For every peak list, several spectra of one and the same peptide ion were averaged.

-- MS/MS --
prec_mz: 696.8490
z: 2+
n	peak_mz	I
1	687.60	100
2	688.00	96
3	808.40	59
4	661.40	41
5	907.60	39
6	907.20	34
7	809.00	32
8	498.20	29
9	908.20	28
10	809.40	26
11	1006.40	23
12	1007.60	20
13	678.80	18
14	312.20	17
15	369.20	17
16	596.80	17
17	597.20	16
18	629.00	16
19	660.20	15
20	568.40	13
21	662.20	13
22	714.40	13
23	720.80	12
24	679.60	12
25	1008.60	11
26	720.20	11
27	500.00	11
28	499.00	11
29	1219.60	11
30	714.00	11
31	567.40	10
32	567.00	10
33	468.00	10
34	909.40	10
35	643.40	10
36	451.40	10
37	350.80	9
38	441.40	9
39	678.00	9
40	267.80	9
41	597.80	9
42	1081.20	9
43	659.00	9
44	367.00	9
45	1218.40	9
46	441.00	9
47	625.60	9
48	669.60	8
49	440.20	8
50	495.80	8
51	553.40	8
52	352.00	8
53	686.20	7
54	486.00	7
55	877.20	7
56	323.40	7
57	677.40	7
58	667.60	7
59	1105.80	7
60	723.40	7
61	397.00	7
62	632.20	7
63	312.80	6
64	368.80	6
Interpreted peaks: y2 +HR (312.20), y3 +E (441.40), y4 +G (498.20), y5 +Y (661.40), y6 +F (808.40), y7 +V (907.60), y8 +V (1006.40), y9 +V (1105.80), y9^2+ (553.40), y10^2+ +S (596.80), y11^2+ +A (632.20), b11 (1218.40), y5-18 (643.40), b4-18 (369.20), b6-18 (567.40), b7-18 (714.40), precursor-18^2+ (687.60)
Best candidate: EASVVVFYGEHR - 0.99
Mods: none; Intensity explained: 39%; Bonds covered: 11 of 11

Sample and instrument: Derived from Danio rerio. Fragmentation method: CID. Fragment masses are of low resolution, good to about 0.5 m/z.